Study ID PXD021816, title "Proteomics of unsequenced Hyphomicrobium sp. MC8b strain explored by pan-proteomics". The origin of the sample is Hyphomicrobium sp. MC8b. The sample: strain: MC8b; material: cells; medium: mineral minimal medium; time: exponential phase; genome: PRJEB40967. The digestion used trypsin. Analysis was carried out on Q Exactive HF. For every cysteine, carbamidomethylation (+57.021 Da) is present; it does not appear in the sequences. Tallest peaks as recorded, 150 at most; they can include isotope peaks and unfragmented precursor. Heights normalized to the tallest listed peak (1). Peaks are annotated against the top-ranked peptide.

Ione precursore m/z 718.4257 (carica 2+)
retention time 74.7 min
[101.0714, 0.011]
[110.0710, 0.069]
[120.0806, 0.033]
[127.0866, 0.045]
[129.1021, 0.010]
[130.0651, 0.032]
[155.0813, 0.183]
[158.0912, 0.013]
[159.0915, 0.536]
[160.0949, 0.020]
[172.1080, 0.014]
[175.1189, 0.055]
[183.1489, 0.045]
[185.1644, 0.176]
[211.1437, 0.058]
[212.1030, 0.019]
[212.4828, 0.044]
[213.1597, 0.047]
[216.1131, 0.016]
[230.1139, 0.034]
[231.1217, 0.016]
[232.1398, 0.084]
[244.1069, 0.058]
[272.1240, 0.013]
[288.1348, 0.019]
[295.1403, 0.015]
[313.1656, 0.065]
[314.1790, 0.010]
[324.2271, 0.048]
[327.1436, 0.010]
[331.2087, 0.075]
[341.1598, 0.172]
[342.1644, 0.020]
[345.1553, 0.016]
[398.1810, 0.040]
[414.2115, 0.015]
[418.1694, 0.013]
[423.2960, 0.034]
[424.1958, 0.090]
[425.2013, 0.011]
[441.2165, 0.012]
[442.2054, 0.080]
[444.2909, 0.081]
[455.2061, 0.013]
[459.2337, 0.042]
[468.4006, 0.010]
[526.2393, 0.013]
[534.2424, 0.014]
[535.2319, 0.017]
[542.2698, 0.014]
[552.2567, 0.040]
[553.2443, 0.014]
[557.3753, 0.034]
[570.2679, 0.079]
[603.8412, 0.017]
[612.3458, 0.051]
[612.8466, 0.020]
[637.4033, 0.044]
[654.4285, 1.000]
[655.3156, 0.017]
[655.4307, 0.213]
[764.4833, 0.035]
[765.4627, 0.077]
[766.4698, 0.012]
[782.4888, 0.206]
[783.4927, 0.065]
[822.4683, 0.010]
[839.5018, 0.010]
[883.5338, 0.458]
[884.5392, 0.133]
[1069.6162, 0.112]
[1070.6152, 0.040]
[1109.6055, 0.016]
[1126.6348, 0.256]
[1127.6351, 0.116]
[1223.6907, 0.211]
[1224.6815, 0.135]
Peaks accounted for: no assignments
Top hit: no confident match